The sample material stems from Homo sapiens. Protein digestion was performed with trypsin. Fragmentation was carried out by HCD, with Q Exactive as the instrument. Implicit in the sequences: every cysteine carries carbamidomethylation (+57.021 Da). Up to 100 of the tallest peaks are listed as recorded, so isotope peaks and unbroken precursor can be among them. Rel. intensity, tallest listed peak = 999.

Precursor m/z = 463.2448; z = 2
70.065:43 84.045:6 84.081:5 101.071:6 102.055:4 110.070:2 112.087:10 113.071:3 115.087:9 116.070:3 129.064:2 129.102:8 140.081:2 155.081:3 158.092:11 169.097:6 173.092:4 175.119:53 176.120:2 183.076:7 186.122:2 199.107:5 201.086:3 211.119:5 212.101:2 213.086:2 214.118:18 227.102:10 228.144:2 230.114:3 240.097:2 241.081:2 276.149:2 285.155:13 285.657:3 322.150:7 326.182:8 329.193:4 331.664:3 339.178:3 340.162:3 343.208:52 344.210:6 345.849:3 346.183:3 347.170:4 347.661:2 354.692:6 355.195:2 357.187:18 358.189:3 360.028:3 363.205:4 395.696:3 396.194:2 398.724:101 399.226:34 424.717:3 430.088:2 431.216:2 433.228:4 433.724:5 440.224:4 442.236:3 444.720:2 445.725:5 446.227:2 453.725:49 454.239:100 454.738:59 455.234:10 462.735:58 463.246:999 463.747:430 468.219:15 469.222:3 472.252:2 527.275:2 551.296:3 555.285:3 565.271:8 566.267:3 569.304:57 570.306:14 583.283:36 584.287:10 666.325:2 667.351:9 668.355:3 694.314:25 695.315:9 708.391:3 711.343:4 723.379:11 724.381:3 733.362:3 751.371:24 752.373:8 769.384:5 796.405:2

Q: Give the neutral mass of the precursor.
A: 924.475 Da, calculated as (m/z − 1.00728) × 2.

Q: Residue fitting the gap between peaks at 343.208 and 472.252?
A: The residue mass of glutamate (E) is 129.043, which matches the gap of 129.044.

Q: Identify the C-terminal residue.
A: Arginine (R)

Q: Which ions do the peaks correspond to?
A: 70.07 = imm. P | 84.05 = imm. E-H2O | 102.06 = a1 | 112.09 = imm. R-NH3 | 158.09 = y1-NH3 | 169.10 = int. PA | 173.09 = a2 | 175.12 = y1 | 176.12 = y1 iso1 | 183.08 = b2-H2O | 199.11 = int. PE-CO | 201.09 = b2 | 227.10 = int. PE | 228.14 = y2-H2O | 276.15 = y5-H2O++ | 285.16 = y5++ | 285.66 = y5++ iso1 | 326.18 = y3-NH3 | 329.19 = a3 | 331.66 = b6-H2O++ | 339.18 = b3-H2O | 340.16 = b3-NH3 | 343.21 = y3 | 344.21 = y3 iso1 | 354.69 = y6-NH3++ | 355.20 = y6-NH3++ iso1 | 357.19 = b3 | 358.19 = b3 iso1 | 363.21 = y6++ | 398.72 = y7++ | 399.23 = y7++ iso1 | 454.24 = b4 | 463.25 = precursor++ | 463.75 = precursor++ iso1 | 472.25 = y4 | 551.30 = y5-H2O | 555.29 = a5 | 565.27 = b5-H2O | 569.30 = y5 | 570.31 = y5 iso1 | 583.28 = b5 | 584.29 = b5 iso1 | 723.38 = a7 | 724.38 = a7 iso1 | 733.36 = b7-H2O | 751.37 = b7 | 752.37 = b7 iso1

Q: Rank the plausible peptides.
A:
- EARPEPAR, probability 99%

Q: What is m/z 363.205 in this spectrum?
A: m/z 363.205 corresponds to y6++, i.e. the last 6 residues (RPEPAR), charge 2+.

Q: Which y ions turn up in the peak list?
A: y1, y3, y4, y5, y6 and y7.

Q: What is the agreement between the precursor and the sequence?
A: Referenced to the computed m/z of 463.2461, the error is -2.9 ppm.

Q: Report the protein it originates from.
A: Double-stranded RNA-specific adenosine deaminase (ADAR, P55265), residues 424 to 431.